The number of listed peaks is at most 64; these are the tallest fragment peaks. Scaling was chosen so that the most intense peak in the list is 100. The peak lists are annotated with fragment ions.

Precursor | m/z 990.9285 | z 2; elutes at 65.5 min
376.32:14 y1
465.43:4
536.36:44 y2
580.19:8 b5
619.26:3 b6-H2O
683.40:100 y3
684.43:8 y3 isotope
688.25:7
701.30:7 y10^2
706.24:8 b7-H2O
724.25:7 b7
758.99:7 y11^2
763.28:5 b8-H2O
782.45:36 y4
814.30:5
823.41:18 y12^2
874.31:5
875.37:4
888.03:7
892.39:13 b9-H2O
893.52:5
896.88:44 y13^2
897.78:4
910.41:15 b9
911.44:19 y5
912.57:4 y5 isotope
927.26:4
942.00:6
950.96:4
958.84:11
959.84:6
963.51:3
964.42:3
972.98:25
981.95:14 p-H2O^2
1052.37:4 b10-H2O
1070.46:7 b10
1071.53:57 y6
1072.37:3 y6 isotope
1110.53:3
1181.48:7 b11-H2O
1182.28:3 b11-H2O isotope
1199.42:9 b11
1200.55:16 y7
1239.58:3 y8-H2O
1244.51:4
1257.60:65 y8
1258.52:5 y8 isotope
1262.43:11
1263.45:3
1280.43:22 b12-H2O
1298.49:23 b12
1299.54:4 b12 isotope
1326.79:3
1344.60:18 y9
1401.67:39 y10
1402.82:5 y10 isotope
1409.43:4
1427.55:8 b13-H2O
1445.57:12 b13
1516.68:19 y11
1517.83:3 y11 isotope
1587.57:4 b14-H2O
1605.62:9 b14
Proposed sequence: TSFEDGSGEC[Carbamidomethyl]EVFC[Carbamidomethyl]K[TMT6plex] (near certain, 99%)
PTMs: carbamidomethylation on C10, carbamidomethylation on C14 and a TMT 6/10/11-plex tag on K15
Matched intensity: 84%
Bonds covered: 13 of 14
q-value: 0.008
Source protein: Heat shock 70 kDa protein 4L (HSPA4L, O95757)
Position in protein: 408-422
Residues whose order the peaks leave open: T1-S2

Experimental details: In terms of species, the sample is from Homo sapiens. Sample conditions: fraction: 5. Enzyme used for proteolysis: trypsin. Instrument: Orbitrap Fusion Lumos; fragmentation: CID. Fragment m/z values are accurate only to about 0.5.